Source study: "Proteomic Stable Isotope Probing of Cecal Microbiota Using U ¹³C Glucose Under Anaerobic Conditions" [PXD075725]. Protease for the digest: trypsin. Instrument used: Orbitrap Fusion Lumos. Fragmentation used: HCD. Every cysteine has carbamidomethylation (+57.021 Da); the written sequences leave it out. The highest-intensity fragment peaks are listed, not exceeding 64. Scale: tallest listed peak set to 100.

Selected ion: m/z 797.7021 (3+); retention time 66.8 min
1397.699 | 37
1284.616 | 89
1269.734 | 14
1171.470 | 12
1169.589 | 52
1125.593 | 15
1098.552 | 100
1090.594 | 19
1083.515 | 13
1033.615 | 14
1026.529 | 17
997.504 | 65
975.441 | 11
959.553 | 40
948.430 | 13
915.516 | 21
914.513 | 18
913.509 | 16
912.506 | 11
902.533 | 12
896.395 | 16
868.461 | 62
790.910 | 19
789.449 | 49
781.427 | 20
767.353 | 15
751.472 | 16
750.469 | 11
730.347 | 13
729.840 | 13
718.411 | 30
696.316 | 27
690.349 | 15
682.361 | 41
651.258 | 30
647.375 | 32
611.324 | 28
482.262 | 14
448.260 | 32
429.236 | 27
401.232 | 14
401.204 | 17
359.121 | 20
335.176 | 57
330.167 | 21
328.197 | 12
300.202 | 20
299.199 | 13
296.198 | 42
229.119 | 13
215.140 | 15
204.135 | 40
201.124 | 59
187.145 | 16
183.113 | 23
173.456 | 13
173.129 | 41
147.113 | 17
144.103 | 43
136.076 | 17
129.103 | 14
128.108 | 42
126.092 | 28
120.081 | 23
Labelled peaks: y1 +K at 147.113; y2 +G at 204.135; y7 at 647.375; y8 +A at 718.411; y9 +A at 789.449; y10 +I at 902.533; y11 +G at 959.553; y12 +M at 1090.594; y13²⁺ +M at 611.324; b6 at 696.316; b7 +A at 767.353; b8 +E at 896.395; b11²⁺ +CNM at 651.258; y1-H2O at 129.103
Possible identities:
  HIDCGIAECNMMGIAAGIATTGK, confident, 99%
Mods: only the fixed ones
Chemical formula: C97H163N29O33S4
Mass error: -0.3 ppm
Bonds covered: 12 of 22
Precursor neutral mass: 2390.084 Da